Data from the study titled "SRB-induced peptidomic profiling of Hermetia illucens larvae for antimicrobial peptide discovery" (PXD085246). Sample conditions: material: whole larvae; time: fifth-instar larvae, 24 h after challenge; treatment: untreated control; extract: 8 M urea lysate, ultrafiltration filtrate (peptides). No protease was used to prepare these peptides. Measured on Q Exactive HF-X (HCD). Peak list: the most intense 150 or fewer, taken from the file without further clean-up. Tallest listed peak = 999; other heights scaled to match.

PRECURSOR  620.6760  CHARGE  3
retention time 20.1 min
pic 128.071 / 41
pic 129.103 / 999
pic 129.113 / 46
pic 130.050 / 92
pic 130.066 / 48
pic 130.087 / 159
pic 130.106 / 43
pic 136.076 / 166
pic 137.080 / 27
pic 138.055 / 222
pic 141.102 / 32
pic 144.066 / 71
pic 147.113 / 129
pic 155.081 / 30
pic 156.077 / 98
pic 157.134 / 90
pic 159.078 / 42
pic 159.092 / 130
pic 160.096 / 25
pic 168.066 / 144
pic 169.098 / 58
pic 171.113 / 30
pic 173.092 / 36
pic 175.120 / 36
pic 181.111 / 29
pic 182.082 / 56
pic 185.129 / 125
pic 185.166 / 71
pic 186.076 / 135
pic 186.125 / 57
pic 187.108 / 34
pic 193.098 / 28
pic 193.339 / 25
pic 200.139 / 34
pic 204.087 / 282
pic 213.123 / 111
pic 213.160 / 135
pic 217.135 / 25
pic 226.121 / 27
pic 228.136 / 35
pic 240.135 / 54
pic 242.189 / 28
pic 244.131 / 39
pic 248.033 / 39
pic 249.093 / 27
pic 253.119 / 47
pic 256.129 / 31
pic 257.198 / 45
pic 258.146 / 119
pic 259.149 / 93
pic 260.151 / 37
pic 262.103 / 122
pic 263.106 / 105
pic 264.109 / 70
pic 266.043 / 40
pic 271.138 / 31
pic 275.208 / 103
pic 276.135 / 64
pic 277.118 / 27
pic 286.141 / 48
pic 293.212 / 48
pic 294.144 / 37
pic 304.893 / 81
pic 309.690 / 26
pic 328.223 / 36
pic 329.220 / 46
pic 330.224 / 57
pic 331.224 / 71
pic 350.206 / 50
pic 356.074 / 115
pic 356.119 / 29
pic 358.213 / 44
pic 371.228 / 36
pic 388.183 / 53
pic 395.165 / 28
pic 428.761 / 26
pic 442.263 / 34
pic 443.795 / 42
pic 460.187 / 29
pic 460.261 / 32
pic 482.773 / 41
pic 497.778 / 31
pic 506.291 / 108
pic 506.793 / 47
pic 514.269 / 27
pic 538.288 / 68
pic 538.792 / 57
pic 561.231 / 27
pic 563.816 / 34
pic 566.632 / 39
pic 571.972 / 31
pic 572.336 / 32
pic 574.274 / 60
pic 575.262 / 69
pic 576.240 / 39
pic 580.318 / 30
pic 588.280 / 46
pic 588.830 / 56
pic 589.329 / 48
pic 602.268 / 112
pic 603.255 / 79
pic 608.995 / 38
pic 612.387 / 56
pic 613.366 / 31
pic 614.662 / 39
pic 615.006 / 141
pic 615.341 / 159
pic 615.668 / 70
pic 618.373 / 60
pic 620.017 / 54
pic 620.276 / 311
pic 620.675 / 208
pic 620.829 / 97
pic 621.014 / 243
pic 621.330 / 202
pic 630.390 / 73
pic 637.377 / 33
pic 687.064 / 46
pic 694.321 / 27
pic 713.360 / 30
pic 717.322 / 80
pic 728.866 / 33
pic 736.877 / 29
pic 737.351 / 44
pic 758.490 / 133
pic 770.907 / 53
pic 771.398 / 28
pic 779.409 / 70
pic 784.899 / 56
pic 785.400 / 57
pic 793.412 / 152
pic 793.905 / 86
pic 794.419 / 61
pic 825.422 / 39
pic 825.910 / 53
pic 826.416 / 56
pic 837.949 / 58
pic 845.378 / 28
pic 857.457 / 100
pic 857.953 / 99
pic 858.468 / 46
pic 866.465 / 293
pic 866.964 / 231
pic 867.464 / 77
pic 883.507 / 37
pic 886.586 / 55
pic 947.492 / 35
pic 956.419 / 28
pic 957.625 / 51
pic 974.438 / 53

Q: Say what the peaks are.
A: 147.113 [y1 +K] | 275.208 [y2 +K] | 630.390 [y5 +QNI] | 758.490 [y6 +K] | 886.586 [y7 +K] | 443.795 [y7^2+] | 957.625 [y8 +A] | 837.949 [y13^2+] | 866.465 [y14^2+ +G] | 186.125 [b2 +KG] | 588.280 [b5 +SWE] | 717.322 [b6 +E] | 974.438 [b8 +WA] | 736.877 [b12^2+] | 793.412 [b13^2+ +I] | 857.457 [b14^2+ +K] | 129.103 [y1-H2O] | 130.087 [y1-NH3] | 257.198 [y2-H2O] | 613.366 [y5-NH3] | 169.098 [b2-NH3] | 256.129 [b3-NH3] | 956.419 [b8-H2O] | 784.899 [b13-NH3^2+] | 615.006 [parent-NH3^3+] | 620.675 [parent^3+] | 460.187 [internal GSWE] | 159.092 [immonium W] | 160.096 [immonium W iso1] | 615.341 [parent-NH3^3+ iso1] | 621.014 [parent^3+ iso1] | 785.400 [b13-NH3^2+ iso1] | 857.953 [b14^2+ iso1] | 866.964 [y14^2+ iso1] | 867.464 [y14^2+ iso2]

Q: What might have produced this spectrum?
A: KGSWEEWAKKQNIKK (0.99)